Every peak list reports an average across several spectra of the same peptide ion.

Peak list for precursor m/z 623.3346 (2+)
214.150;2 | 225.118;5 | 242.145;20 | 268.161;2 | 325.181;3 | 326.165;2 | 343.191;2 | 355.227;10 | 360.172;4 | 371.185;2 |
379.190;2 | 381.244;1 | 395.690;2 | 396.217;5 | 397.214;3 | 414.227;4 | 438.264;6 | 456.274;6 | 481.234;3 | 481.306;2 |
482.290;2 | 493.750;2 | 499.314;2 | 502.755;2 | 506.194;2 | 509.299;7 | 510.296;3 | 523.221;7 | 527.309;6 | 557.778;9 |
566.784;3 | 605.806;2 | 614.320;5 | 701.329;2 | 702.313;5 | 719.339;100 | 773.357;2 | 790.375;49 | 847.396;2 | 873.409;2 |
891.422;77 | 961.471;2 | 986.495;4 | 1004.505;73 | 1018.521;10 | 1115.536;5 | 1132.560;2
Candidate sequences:
1. LQLTAPVC(cam)TSR: 99%
Mods: carbamidomethylation on C8 | Elemental formula: C52H92N16O17S | Monoisotopic mass: 1244.6547 Da | Explained intensity: 91% | Bonds covered: 6 of 10
Peak identities:
y4	523.221
y6	719.339
y6++	360.172
y7	790.375
y7++	395.690
y8	891.422
y9	1004.505
y9++	502.755
y10	1132.560
y10++	566.784
b2	242.145
b3	355.227
b4	456.274
b5	527.309
y4-NH3	506.194
y6-H2O	701.329
y6-NH3	702.313
y8-H2O	873.409
y9-H2O	986.495
y9-H2O++	493.750
y10-NH3	1115.536
y10-H2O++	557.778
b2-NH3	225.118
b4-H2O	438.264
b5-H2O	509.299
a2	214.150
a5	499.314
parent-H2O++	614.320
internal-APV	268.161
internal-QLT-H2O	325.181
internal-QLT	343.191
internal-QLTA	414.227
b5-H2O M+1	510.296

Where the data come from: Sampled organism(s): Zea mays. The fragmentation method was CID.